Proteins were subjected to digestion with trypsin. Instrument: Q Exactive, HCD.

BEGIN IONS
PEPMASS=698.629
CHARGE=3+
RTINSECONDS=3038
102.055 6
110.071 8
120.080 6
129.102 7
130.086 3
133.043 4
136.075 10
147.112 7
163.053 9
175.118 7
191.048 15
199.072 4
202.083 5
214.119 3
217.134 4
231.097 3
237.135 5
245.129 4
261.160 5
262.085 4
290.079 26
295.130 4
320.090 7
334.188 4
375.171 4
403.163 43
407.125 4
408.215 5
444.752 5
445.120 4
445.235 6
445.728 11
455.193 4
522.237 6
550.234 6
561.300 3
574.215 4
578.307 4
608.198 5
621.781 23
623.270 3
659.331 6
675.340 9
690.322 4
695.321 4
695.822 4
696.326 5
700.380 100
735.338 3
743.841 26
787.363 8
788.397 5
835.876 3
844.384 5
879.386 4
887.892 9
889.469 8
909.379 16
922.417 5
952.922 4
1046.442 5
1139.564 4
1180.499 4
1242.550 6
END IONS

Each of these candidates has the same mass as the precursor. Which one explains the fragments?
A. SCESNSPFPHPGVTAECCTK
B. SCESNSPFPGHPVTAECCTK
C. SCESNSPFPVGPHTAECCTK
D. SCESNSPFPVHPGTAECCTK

Choose D, SCESNSPFPVHPGTAECCTK. Looking at matched b and y ions, we get 12 for A, 12 for B, 13 for C and 15 for D.

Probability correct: 99%
Marked peaks:
Imm-E 102.055
Imm-H 110.071
Imm-F 120.080
y1-H2O 129.102
y1-NH3 130.086
y1 147.112
a2 163.053
b2 191.048
b3 320.090
int PVH 334.188
b4 407.125
y9++ 455.193
int PFPVH 578.307
b6 608.198
y12++ 621.781
y13++ 695.321
y13++ 13C 695.822
y13++ 13C2 696.326
y14-NH3++ 735.338
y14++ 743.841
y15++ 787.363
y16-NH3++ 835.876
y16++ 844.384
y17-NH3++ 879.386
y17++ 887.892
y9 909.379
y10 1046.442
y12 1242.550